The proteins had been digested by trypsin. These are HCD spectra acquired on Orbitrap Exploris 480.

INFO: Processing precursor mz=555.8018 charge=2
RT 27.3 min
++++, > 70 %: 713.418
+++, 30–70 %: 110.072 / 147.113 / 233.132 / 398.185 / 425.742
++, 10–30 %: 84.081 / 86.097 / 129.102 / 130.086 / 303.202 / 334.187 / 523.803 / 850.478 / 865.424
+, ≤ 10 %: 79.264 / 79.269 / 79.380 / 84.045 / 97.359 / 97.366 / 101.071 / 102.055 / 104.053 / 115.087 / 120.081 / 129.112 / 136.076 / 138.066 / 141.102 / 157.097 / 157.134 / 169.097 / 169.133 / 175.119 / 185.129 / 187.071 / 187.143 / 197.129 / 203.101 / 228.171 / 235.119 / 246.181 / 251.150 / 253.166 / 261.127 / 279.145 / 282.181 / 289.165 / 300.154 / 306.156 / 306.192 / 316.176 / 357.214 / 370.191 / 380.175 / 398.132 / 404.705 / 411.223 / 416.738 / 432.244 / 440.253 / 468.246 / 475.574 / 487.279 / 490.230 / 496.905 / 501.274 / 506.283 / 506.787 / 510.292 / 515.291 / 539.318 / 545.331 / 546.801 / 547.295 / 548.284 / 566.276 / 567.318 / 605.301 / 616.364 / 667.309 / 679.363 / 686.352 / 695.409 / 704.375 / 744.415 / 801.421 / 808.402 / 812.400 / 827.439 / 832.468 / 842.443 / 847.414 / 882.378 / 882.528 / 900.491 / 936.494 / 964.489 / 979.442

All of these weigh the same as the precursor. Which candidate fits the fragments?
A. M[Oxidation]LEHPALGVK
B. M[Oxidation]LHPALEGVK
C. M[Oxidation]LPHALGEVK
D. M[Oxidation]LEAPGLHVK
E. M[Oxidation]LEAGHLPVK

B, M[Oxidation]LHPALEGVK. The number of matched b and y ions is 10 for A, 18 for B, 12 for C, 7 for D and 7 for E.

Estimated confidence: very high
What each peak is:
- y7, 713.42
- imm H, 110.07
- y8++, 425.74
- y1, 147.11
- b3, 398.19
- a2, 233.13
- y1-H2O, 129.10
- b3-CH4SO, 334.19
- parent-CH4SO++, 523.80
- y1-NH3, 130.09
- imm L/I, 86.10
- y8, 850.48
- y3, 303.20
- imm K-NH3, 84.08
- b8, 865.42
- y8-H2O++, 416.74
- b3-H2O, 380.18
- int(HPA), 306.16
- int(PALEGV), 567.32
- b2, 261.13
- b9, 964.49
- imm M, 104.05
- y7++, 357.21
- y6, 616.36
- y4, 432.24
- y8-H2O, 832.47
- int(PALEG), 468.25
- b6, 679.36
- y5, 545.33
- int(PALE), 411.22
- b7, 808.40
- int(AL), 185.13
- int(HP), 235.12
- int(PA), 169.10
- b8-CH4SO, 801.42
- y2, 246.18
- b2-CH4SO, 197.13
- a9, 936.49
- int(LH), 251.15
- a3, 370.19
- int(PAL), 282.18
- int(AL-CO), 157.13
- b9-CH4SO, 900.49
- parent-H2O++, 546.80
- imm E, 102.06
- imm E-H2O, 84.05
- int(PA-CO), 141.10
- b5, 566.28
- int(GV), 157.10
- b7++, 404.71
- int(EG), 187.07
- y7-H2O, 695.41
- y2-H2O, 228.17
- int(LEG), 300.15
- b8-H2O, 847.41
- parent-NH3++, 547.30